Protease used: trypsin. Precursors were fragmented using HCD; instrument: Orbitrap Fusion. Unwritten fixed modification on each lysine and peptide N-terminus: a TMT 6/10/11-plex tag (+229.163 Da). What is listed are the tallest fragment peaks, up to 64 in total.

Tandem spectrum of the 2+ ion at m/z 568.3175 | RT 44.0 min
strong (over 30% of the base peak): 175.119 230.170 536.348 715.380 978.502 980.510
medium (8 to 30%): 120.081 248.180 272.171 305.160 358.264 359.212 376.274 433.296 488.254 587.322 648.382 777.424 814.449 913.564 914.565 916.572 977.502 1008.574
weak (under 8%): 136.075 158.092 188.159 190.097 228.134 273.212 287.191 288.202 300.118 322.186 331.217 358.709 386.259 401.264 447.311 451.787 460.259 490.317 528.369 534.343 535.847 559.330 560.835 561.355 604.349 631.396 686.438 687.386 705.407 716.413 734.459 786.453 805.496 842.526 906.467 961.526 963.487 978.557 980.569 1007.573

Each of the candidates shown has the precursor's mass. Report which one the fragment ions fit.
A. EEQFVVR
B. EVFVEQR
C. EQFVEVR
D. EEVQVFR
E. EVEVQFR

Option D. Matched ions (b and y): 6 for A, 4 for B, 4 for C, 10 for D and 7 for E.

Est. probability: 0.95
Ions assigned: 230.17 tag ion; 715.38 b(4); 175.12 y(1); 587.32 b(3); 488.25 b(2); 814.45 b(5); 120.08 Imm-F; 648.38 y(5); 777.42 y(6); 305.16 y(2)-NH3; 359.21 b(1); 158.09 y(1)-NH3; 687.39 a(4); 331.22 a(1); 322.19 y(2); 460.26 a(2); 786.45 a(5); 559.33 a(3); 961.53 b(6)